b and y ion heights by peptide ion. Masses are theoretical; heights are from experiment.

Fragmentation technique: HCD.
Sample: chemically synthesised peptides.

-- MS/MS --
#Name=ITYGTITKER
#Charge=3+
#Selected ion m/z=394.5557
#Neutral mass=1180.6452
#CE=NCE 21
175.119[2] y1
215.139[14] b2
323.698[1] y5++
374.222[4] y6++
402.732[16] y7++
432.257[2] y3
484.264[96] y8++
533.304[10] y4
534.788[100] y9++
646.388[5] y5
747.436[2] y6
804.457[12] y7

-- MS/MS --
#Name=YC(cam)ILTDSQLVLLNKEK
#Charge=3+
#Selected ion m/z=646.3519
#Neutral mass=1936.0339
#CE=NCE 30
147.113[6] y1
276.155[5] y2
324.101[84] b2
372.734[4] y6++
404.250[8] y3
422.269[4] y7++
437.185[20] b3
478.811[3] y8++
518.293[21] y4
550.269[7] b4
586.356[11] y10++
631.377[26] y5
643.869[15] y11++
651.317[3] b5
694.393[64] y12++
744.461[52] y6
750.935[92] y13++
766.344[5] b6
807.477[100] y14++
843.530[38] y7
887.493[26] y15++
956.614[23] y8
981.435[6] b8
1084.672[6] y9
1094.519[3] b9
1171.704[7] y10
1286.731[7] y11
1387.779[11] y12
1500.863[2] y13

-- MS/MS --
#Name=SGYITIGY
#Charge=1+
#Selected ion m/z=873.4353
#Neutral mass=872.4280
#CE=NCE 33
145.061[1] b2
182.081[5] y1
239.103[15] y2
308.124[100] b3
352.187[7] y3
421.208[20] b4
453.234[5] y4
522.256[37] b5
566.318[1] y5
635.340[4] b6
692.361[3] b7

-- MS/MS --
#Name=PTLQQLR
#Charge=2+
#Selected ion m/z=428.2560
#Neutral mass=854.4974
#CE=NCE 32
175.119[25] y1
199.108[23] b2
288.203[6] y2
312.192[2] b3
329.206[2] y5++
416.262[14] y3
440.250[2] b4
544.320[42] y4
657.404[83] y5
758.452[100] y6

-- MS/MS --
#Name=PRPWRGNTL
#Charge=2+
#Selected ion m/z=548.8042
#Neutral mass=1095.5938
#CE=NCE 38
132.102[32] y1
233.150[26] y2
254.161[26] b2
347.193[15] y3
375.712[11] b6++
422.227[12] y7++
432.733[9] b7++
483.257[29] b8++
537.293[27] b4
746.394[20] y6
843.447[100] y7

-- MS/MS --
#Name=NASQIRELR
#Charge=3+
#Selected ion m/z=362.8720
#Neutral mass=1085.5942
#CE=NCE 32
175.119[100] y1
186.087[8] b2
287.177[44] y4++
288.203[47] y2
343.719[53] y5++
407.748[59] y6++
417.246[17] y3
451.264[77] y7++
486.783[42] y8++

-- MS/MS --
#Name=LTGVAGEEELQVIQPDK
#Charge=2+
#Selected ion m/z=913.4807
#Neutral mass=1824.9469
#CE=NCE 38
147.113[17] y1
215.139[31] b2
262.140[26] y2
272.160[14] b3
359.193[100] y3
371.229[4] b4
442.266[3] b5
487.251[13] y4
600.335[19] y5
699.404[13] y6
827.462[9] y7
886.415[4] b9
940.546[9] y8
1069.589[4] y9
1198.631[6] y10
1327.674[3] y11
1384.695[8] y12
1455.733[6] y13

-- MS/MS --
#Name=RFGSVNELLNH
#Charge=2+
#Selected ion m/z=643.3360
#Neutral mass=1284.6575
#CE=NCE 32
156.077[100] y1
270.120[43] y2
383.204[9] y3
395.696[7] b7++
452.238[7] b8++
547.299[6] b5
661.342[11] b6
790.384[59] b7
903.468[38] b8
1016.552[45] b9
1130.595[54] b10

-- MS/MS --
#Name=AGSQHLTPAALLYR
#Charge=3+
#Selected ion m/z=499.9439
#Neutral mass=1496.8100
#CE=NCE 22
129.066[3] b2
175.119[2] y1
226.137[2] y3++
282.679[15] y4++
318.197[7] y5++
338.182[27] y2
348.177[19] b7++
396.704[15] b8++
402.242[100] y7++
432.222[36] b9++
451.266[61] y3
452.766[3] y8++
467.741[41] b10++
481.215[2] b5
524.283[17] b11++
564.350[39] y4
577.838[2] y10++
580.825[3] b12++
594.299[5] b6
635.388[43] y5
685.383[8] y12++
695.347[43] b7
706.425[13] y6
713.894[10] y13++
792.400[1] b8
803.477[27] y7
863.437[13] b9
934.474[22] b10
1047.558[5] b11

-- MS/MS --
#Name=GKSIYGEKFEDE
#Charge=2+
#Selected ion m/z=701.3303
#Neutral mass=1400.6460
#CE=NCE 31
148.060[23] y1
186.124[100] b2
263.087[16] y2
273.156[28] b3
386.240[25] b4
392.130[6] y3
539.198[7] y4
549.303[12] b5
570.290[9] b10++
627.804[29] b11++
667.293[29] y5
672.820[4] y11++
735.367[6] b7
796.336[8] y6
853.357[60] y7
863.462[8] b8
1010.531[5] b9
1016.421[83] y8
1129.505[18] y9
1139.573[13] b10
1216.537[53] y10
1254.600[4] b11